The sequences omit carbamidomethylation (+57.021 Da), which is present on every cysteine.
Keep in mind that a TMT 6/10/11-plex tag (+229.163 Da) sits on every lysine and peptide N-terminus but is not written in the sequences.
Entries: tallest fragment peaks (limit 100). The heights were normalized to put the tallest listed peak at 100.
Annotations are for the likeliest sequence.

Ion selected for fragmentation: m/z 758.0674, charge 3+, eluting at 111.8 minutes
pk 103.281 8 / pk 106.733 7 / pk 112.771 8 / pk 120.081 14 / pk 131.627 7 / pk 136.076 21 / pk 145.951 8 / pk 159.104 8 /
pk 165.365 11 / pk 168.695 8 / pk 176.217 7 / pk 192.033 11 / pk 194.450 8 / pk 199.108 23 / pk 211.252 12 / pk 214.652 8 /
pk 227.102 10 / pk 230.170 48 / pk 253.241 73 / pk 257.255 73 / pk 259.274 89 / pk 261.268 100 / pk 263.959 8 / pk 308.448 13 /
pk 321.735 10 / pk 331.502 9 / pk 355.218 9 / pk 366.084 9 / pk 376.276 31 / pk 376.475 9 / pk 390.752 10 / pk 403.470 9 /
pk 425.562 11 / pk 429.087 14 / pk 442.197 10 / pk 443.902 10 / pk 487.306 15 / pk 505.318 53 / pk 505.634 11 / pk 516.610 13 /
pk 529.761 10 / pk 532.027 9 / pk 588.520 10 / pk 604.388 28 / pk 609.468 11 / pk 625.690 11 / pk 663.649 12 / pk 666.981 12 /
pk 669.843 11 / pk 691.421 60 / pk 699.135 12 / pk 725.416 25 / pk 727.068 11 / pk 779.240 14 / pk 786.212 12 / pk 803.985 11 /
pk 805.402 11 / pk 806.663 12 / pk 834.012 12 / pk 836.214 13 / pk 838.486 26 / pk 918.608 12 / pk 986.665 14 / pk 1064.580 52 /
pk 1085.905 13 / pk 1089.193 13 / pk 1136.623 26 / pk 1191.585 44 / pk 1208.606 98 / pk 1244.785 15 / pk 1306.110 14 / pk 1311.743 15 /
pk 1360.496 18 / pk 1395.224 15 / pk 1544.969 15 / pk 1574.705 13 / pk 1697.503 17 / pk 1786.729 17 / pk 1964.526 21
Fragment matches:
Imm-F 120.081
Imm-Y 136.076
intact tag 230.170
y(1) 376.276
y(2)-H2O 487.306
y(2) 505.318
y(3) 604.388
y(4) 691.421
b(4)-NH3 725.416
y(5) 838.486
y(7) 1064.580
b(8)-NH3 1191.585
b(8) 1208.606
Leading candidate: IRNEYTSDPEFSVEK
Assignment confidence: highly likely, 90%
PTMs: only the fixed ones; Elemental formula: C95[13C]8H160N22[15N]2O33; Theoretical neutral mass: 2271.1789 Da; Error: +0.7 ppm; Matched intensity: 33%; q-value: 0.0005; Precursor neutral mass: 2271.180 Da; Residues whose order the peaks leave open: I1-D8, P9-E10

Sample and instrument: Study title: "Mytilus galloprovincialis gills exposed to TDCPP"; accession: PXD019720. In terms of species, the sample is from Mytilus galloprovincialis. Digested with trypsin. Data were collected on LTQ Orbitrap Elite.